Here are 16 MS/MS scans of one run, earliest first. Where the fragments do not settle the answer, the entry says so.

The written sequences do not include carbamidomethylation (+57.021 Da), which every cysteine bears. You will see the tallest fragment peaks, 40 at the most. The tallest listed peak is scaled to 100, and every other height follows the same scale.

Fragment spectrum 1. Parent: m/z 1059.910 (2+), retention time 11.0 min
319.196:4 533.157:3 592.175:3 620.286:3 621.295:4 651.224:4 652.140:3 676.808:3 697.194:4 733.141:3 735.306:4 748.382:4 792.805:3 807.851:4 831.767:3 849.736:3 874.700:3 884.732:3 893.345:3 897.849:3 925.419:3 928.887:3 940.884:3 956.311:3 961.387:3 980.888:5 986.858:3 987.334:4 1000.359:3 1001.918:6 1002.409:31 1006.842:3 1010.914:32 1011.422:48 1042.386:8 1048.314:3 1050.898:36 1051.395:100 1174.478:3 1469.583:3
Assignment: QYDEDGHTS(ph)EEKEGDATK 0.60; alternatively QYDEDGHT(ph)SEEKEGDATK 0.30
The site of the modification is ambiguous.
Interpreted peaks under the best match: 319.196 is y3 | 620.286 is y6 | 651.224 is b5 | 748.382 is y7 | 807.851 is y15-98(2+) | 986.858 is b17(2+) | 1010.914 is parent-98(2+) | 1011.422 is parent-98(2+)+i | 1050.898 is parent-18(2+) | 1051.395 is parent-17(2+)

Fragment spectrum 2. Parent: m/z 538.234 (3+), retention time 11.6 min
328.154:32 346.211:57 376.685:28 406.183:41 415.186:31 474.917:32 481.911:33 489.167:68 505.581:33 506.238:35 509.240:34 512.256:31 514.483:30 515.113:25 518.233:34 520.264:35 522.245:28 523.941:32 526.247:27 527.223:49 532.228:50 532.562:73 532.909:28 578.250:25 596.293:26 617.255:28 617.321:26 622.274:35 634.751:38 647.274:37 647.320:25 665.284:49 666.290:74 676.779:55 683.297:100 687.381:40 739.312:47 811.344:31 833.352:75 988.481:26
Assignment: EIEHSSPPSHS(ph)PKT 0.60; alternatively EIEHSSPPS(ph)HSPKT 0.15; alternatively EIEHSSPPSHSPKT(ph) 0.10
The site of the modification is ambiguous.
Interpreted peaks under the best match: 505.581 is parent-98(3+) | 509.240 is b4 | 532.228 is parent-18(3+) | 532.562 is parent-17(3+) | 578.250 is b5-18 | 634.751 is b11(2+) | 665.284 is b6-18 | 676.779 is y12-18(2+) | 683.297 is b6 | 833.352 is y7

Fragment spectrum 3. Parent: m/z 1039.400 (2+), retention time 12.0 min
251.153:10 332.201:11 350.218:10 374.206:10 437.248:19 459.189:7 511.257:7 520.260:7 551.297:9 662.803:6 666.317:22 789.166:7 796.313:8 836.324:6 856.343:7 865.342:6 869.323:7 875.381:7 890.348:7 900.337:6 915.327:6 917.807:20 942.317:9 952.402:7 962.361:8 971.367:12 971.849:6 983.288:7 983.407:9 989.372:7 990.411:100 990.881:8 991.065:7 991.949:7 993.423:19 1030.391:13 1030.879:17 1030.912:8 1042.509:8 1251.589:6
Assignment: HIVSNDSSDSDDES(ph)HEPK 0.25; alternatively HIVSNDSSDS(ph)DDESHEPK 0.25; alternatively HIVSNDSS(ph)DSDDESHEPK 0.20; alternatively HIVSNDS(ph)SDSDDESHEPK 0.15
The site of the modification is ambiguous.
Interpreted peaks under the best match: 251.153 is b2 | 350.218 is b3 | 437.248 is b4 | 551.297 is b5 | 666.317 is b6 | 865.342 is y16-98(2+) | 917.807 is b16(2+) | 962.361 is y17-17(2+) | 990.411 is parent-98(2+) | 1030.391 is parent-18(2+) | 1030.879 is parent-17(2+)

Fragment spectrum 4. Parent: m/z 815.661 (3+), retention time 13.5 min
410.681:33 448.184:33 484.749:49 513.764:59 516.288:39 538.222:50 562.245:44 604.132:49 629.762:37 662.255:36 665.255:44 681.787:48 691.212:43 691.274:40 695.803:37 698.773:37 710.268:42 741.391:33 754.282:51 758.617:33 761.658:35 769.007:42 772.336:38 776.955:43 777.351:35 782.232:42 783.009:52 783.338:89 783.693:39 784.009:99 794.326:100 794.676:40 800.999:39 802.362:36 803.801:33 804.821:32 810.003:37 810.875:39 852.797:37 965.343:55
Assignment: GM(ox)KDDKEEEEDGTGS(ph)PQLNNR 0.80; alternatively GM(ox)KDDKEEEEDGT(ph)GSPQLNNR 0.10
The site of the modification is ambiguous.
Interpreted peaks under the best match: 410.681 is b7(2+) | 448.184 is b4 | 484.749 is y9-98(2+) | 516.288 is y4 | 562.245 is y10(2+) | 741.391 is y6 | 783.009 is parent-98(3+) | 783.338 is parent-98(3+)+i | 794.326 is parent-64(3+) | 803.801 is b15-98(2+) | 804.821 is y14-17(2+) | 810.003 is parent-17(3+) | 852.797 is b15(2+) | 965.343 is b17(2+)

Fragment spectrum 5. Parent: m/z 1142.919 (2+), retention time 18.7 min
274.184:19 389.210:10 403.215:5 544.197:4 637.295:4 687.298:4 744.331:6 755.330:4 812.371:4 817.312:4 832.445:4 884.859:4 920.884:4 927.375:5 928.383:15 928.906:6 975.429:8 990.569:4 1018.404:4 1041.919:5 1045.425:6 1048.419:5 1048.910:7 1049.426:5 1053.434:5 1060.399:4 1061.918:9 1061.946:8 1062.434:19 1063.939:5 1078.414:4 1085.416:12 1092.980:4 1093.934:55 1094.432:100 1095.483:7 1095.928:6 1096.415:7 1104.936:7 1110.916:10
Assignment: M(ox)S(ph)DPNMEANSHYGHNDDVR 0.85
Interpreted peaks: 274.184 is y2 | 389.210 is y3 | 755.330 is y6 | 812.371 is y7 | 928.383 is y16(2+) | 975.429 is y8 | 1060.399 is y18-18(2+) | 1093.934 is parent-98(2+) | 1094.432 is parent-98(2+)+i | 1110.916 is parent-64(2+)

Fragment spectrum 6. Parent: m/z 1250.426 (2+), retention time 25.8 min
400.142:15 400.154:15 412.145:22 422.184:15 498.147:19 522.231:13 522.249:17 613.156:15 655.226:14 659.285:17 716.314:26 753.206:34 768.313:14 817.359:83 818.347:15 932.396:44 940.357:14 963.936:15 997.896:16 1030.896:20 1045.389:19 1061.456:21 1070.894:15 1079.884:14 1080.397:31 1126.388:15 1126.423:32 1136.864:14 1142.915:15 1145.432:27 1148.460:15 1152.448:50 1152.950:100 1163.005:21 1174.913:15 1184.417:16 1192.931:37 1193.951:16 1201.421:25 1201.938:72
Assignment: NES(ph)SDSALGDS(ph)ESEDTGHDMTR 0.40; alternatively NESS(ph)DSALGDS(ph)ESEDTGHDMTR 0.25; alternatively NES(ph)SDS(ph)ALGDSESEDTGHDMTR 0.10; alternatively NESSDS(ph)ALGDS(ph)ESEDTGHDMTR 0.05
The site of the modification is ambiguous.
Interpreted peaks under the best match: 400.142 is b4-98 | 522.231 is y4 | 613.156 is b5 | 659.285 is y5 | 716.314 is y6 | 753.206 is b7-18 | 817.359 is y7 | 932.396 is y8 | 1045.389 is y19(2+) | 1079.884 is y20-98(2+) | 1148.460 is y10 | 1184.417 is y21-18(2+) | 1201.421 is parent-98(2+)

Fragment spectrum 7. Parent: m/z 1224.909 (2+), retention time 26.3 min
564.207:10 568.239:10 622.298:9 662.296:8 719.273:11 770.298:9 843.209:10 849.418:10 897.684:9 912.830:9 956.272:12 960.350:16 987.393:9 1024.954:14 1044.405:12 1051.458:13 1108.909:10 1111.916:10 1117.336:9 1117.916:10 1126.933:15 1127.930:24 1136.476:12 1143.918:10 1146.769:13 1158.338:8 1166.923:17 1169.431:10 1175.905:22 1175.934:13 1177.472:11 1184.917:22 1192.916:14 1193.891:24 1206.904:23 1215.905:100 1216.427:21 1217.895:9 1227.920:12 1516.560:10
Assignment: EEGRCSS(ph)S(ph)DDDTDVDM(ox)EGLR 0.30; alternatively EEGRCS(ph)SS(ph)DDDTDVDM(ox)EGLR 0.10; alternatively EEGRCSSS(ph)DDDT(ph)DVDM(ox)EGLR 0.05; alternatively EEGRCSS(ph)SDDDT(ph)DVDM(ox)EGLR 0.05
The site of the modification is ambiguous.
Interpreted peaks under the best match: 719.273 is b6 | 1051.458 is y9 | 1175.934 is parent-98(2+) | 1192.916 is parent-64(2+) | 1215.905 is parent-18(2+)

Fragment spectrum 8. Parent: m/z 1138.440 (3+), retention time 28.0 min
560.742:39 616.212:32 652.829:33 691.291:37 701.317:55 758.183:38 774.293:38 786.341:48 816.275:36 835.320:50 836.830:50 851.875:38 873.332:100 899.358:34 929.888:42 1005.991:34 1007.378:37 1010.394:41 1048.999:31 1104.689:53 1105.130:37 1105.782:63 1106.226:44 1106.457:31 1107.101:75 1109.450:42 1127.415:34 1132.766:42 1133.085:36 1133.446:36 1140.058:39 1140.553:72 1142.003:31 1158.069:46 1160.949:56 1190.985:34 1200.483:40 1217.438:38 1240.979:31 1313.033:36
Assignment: RCPAPGDTQHS(ph)EEAEPEPSQEAES(ph)GSWER 0.20; alternatively RCPAPGDTQHS(ph)EEAEPEPS(ph)QEAESGSWER 0.10; alternatively RCPAPGDTQHS(ph)EEAEPEPSQEAESGS(ph)WER 0.10; alternatively RCPAPGDTQHSEEAEPEPSQEAES(ph)GS(ph)WER 0.05
The site of the modification is ambiguous.
Interpreted peaks under the best match: 560.742 is b10(2+) | 873.332 is b15(2+) | 899.358 is y15(2+) | 1105.782 is parent-98(3+) | 1132.766 is parent-17(3+) | 1133.446 is b20-18(2+)

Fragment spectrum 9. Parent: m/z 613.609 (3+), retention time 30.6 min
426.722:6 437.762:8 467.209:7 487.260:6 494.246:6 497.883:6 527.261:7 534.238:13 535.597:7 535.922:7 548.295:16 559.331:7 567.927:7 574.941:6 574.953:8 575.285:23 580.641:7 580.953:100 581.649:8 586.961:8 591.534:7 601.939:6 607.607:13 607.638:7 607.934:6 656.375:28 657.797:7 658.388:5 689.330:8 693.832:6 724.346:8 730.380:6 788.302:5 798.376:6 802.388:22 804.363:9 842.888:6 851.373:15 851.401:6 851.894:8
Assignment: HPTGNS(ph)ITKS(ph)PPLMAK 0.45; alternatively HPTGNSIT(ph)KS(ph)PPLMAK 0.25; alternatively HPT(ph)GNSITKS(ph)PPLMAK 0.15
The site of the modification is ambiguous.
Interpreted peaks under the best match: 559.331 is y5 | 567.927 is y15(3+) | 580.953 is parent-98(3+) | 607.607 is parent-18(3+) | 607.934 is parent-17(3+) | 656.375 is y6 | 657.797 is y11-18(2+) | 689.330 is b7-98 | 802.388 is y15-98(2+) | 842.888 is y15-17(2+) | 851.401 is y15(2+)

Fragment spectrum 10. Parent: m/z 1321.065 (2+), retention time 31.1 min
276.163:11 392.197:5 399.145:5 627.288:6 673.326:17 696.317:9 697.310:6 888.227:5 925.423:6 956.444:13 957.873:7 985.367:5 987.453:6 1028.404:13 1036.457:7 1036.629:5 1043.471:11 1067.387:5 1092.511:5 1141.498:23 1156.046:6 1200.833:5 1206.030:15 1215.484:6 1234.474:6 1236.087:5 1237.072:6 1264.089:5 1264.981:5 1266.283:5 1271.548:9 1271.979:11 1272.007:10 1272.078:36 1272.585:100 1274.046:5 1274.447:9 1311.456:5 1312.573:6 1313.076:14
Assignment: TEEPLGS(ph)PHPSGTVESPGEGPQDTR 0.85
Interpreted peaks: 276.163 is y2 | 627.288 is b6 | 673.326 is y6 | 696.317 is b7-98 | 956.444 is y9 | 987.453 is y20-98(2+) | 1028.404 is b9 | 1036.457 is y20(2+) | 1043.471 is y10 | 1092.511 is y22-98(2+) | 1141.498 is y22(2+) | 1206.030 is y23(2+) | 1272.078 is parent-98(2+) | 1272.585 is b13-98 | 1312.573 is parent-17(2+) | 1313.076 is parent-17(2+)+i

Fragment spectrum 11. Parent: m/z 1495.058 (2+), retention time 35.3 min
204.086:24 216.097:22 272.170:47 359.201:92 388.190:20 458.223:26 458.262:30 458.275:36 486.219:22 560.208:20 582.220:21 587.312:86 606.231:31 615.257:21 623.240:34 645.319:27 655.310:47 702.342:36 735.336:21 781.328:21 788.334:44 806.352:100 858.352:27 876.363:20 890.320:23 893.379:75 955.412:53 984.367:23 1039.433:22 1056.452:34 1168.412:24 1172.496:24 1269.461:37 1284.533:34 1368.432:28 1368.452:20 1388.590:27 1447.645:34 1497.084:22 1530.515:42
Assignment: SISQSSTDSYSSAASYTDS(ph)S(ph)DDEVSPR 0.85
Interpreted peaks: 216.097 is int. SQ | 272.170 is y2 | 359.201 is y3 | 458.275 is y4 | 486.219 is b5-17 | 587.312 is y5 | 702.342 is y6 | 788.334 is b8-18 | 806.352 is b8 | 876.363 is b9-17 | 893.379 is b9 | 984.367 is y8 | 1039.433 is b10-17 | 1056.452 is b10 | 1168.412 is y10-98 | 1269.461 is y11-98 | 1284.533 is b13-17 | 1530.515 is y12

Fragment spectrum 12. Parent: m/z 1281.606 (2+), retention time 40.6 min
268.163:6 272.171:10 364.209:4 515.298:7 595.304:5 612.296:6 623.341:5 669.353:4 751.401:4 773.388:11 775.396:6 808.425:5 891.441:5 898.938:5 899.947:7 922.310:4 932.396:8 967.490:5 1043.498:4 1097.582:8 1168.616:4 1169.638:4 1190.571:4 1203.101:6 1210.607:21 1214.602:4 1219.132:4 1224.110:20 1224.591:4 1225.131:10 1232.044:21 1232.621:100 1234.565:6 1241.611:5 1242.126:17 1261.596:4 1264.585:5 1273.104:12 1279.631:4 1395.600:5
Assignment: LGPLSAEGTTGLAPAGQTS(ph)EESRPR 0.65; alternatively LGPLSAEGTTGLAPAGQT(ph)SEESRPR 0.20
The site of the modification is ambiguous.
Interpreted peaks under the best match: 268.163 is b3 | 272.171 is y2 | 515.298 is y4 | 773.388 is y6 | 808.425 is b9-18 | 898.938 is y18-98(2+) | 1097.582 is b12 | 1168.616 is b13 | 1232.621 is parent-98(2+) | 1273.104 is parent-17(2+)

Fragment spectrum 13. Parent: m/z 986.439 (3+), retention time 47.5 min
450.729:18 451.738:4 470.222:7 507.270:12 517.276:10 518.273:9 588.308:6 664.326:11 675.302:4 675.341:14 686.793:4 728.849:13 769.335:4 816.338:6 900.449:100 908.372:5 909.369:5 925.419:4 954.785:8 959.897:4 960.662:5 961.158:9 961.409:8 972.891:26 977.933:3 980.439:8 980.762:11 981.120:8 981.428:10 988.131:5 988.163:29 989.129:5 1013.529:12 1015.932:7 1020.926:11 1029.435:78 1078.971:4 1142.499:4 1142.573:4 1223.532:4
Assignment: GEYQESLRS(ph)LEEEGQELPQSADVQR 0.35; alternatively GEYQES(ph)LRSLEEEGQELPQSADVQR 0.35; alternatively GEY(ph)QESLRSLEEEGQELPQSADVQR 0.20
The site of the modification is ambiguous.
Interpreted peaks under the best match: 450.729 is y8(2+) | 507.270 is y9(2+) | 517.276 is y4 | 588.308 is y5 | 664.326 is y12(2+) | 675.341 is y6 | 686.793 is b11(2+) | 728.849 is y13(2+) | 900.449 is y8 | 908.372 is b15(2+) | 972.891 is b16(2+) | 980.439 is parent-18(3+) | 980.762 is parent-17(3+) | 1013.529 is y9 | 1020.926 is b17-17(2+) | 1029.435 is b17(2+) | 1142.573 is y10

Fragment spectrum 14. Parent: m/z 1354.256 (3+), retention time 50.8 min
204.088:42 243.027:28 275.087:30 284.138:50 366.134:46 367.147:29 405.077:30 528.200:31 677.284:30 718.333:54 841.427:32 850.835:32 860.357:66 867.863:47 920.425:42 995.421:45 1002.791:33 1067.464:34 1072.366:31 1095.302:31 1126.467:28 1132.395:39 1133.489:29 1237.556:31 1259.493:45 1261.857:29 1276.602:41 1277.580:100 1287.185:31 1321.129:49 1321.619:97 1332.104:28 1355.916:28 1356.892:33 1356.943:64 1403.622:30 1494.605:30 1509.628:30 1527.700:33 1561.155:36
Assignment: NQMGDSNISS(ph)PGLQPSTQLSNLGSTETLEEM(ox)PSGSQDK 0.45; alternatively NQMGDSNIS(ph)SPGLQPSTQLSNLGSTETLEEM(ox)PSGSQDK 0.10
The site of the modification is ambiguous.
Interpreted peaks under the best match: 718.333 is y7 | 860.357 is b8 | 1276.602 is y24(2+) | 1321.619 is parent-98(3+) | 1332.104 is y25-17(2+) | 1509.628 is b14

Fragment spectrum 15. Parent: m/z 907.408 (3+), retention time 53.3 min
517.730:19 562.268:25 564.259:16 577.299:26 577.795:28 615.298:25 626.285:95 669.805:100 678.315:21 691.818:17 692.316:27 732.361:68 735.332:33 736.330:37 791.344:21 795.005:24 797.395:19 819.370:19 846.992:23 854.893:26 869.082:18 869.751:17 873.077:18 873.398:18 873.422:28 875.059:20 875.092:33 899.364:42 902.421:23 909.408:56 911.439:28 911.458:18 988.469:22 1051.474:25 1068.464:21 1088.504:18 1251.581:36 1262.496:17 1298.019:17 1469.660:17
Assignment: KSS(ph)VDLNQVSMLSPAALS(ph)PASSSQR 0.40; alternatively KS(ph)SVDLNQVSMLSPAALS(ph)PASSSQR 0.40; alternatively KSSVDLNQVS(ph)MLSPAALS(ph)PASSSQR 0.05
The site of the modification is ambiguous.
Interpreted peaks under the best match: 517.730 is b9-17(2+) | 577.299 is y12-98(2+) | 626.285 is y12(2+) | 669.805 is y13(2+) | 691.818 is b12(2+) | 692.316 is b12(2+)+i | 732.361 is y7 | 735.332 is b13(2+) | 819.370 is b15(2+) | 854.893 is b16(2+) | 899.364 is y8 | 902.421 is b17-18(2+) | 911.439 is b17(2+) | 1051.474 is b9 | 1251.581 is y12 | 1469.660 is b13

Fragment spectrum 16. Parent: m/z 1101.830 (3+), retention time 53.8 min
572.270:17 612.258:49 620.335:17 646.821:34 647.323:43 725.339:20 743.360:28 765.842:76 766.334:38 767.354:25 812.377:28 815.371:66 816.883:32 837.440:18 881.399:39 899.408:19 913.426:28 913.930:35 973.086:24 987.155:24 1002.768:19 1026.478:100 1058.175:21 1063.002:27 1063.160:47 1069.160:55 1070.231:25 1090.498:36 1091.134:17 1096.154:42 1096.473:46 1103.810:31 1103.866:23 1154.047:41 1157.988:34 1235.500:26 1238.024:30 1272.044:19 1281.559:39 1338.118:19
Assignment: EGLSGDALSS(ph)PSAPEPVVGT(ph)PDDKLDADYIK 0.60; alternatively EGLS(ph)GDALSSPSAPEPVVGT(ph)PDDKLDADYIK 0.10; alternatively EGLSGDALS(ph)SPSAPEPVVGT(ph)PDDKLDADYIK 0.10; alternatively EGLSGDALSS(ph)PSAPEPVVGTPDDKLDADY(ph)IK 0.05
The site of the modification is ambiguous.
Interpreted peaks under the best match: 612.258 is b7-18 | 646.821 is y11(2+) | 647.323 is y11(2+)+i | 725.339 is b8-18 | 743.360 is b8 | 765.842 is y13(2+) | 812.377 is b9-18 | 815.371 is y14(2+) | 837.440 is y7 | 899.408 is b10-98 | 913.426 is y16(2+) | 913.930 is y16(2+)+i | 1026.478 is y18(2+) | 1069.160 is parent-98(3+) | 1096.154 is parent-17(3+) | 1154.047 is y21(2+) | 1272.044 is y23-18(2+) | 1281.559 is b25-18(2+)

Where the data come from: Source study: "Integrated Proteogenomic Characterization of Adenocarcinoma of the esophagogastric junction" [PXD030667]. The sample was obtained from Homo sapiens. Tissue ground in liquid nitrogen, Triton X-100 lysis, TCA precipitation, trypsin digestion; IMAC phosphopeptide enrichment for phosphoproteome; nanoElute nanoLC on 25 cm C18 column, timsTOF Pro in PASEF mode. Protease: trypsin.